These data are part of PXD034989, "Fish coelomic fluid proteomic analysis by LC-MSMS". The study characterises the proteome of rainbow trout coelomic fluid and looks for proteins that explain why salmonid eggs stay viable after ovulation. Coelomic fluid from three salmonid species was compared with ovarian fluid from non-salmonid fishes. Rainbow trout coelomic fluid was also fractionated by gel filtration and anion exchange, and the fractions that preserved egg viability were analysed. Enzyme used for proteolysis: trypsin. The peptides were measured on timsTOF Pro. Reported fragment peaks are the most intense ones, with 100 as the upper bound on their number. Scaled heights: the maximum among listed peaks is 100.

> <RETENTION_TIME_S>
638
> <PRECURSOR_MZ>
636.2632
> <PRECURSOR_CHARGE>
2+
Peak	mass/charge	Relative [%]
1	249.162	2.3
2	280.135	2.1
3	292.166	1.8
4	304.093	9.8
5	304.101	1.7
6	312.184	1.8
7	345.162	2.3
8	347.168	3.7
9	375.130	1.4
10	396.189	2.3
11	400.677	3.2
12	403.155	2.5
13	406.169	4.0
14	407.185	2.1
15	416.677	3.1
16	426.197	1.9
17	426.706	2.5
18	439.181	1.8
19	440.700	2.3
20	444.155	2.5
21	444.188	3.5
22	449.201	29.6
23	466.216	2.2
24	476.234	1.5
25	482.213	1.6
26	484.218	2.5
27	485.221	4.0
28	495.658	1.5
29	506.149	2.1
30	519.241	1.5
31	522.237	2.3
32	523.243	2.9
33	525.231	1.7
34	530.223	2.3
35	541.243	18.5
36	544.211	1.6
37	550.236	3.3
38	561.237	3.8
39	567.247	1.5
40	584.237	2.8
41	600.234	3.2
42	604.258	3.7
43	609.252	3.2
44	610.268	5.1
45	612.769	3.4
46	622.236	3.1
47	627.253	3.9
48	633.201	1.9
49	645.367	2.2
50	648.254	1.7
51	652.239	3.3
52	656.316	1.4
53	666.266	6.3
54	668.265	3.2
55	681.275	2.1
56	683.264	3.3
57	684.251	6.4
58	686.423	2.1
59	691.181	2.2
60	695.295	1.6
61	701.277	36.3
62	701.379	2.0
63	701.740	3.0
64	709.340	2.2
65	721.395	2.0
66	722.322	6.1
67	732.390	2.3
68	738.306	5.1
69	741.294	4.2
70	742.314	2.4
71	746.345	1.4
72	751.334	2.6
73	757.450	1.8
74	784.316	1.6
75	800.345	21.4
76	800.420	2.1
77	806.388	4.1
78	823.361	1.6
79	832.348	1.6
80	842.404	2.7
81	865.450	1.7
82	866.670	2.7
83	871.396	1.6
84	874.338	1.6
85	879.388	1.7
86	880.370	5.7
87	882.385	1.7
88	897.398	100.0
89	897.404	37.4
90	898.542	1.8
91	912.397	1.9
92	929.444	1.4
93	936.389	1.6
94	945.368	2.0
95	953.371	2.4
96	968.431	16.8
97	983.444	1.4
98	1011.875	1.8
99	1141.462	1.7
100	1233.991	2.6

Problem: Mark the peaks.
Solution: 347.168 is y3, 484.218 is y4, 541.243 is y5, 701.277 is y6, 800.345 is y7, 400.677 is y7++, 897.398 is y8, 449.201 is y8++, 968.431 is y9, 550.236 is y10++, 304.093 is b3, 375.130 is b4, 466.216 is y4-H2O, 523.243 is y5-H2O, 683.264 is y6-H2O, 684.251 is y6-NH3, 879.388 is y8-H2O, 880.370 is y8-NH3, 627.253 is prec-H2O++, 666.266 is PVC(cam)GHD internal

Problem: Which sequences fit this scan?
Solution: DGMAPVC(cam)GHDGR
Certainty: 0.99

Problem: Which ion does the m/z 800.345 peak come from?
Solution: m/z 800.345 corresponds to y7, i.e. the last 7 residues (VCGHDGR), charge 1+.

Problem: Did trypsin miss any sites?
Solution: Count: 0.

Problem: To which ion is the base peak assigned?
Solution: The peak at m/z 897.398 is the ion y8, which here means the last 8 residues (PVCGHDGR), charge 1+.

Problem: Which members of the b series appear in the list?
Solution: b3 and b4.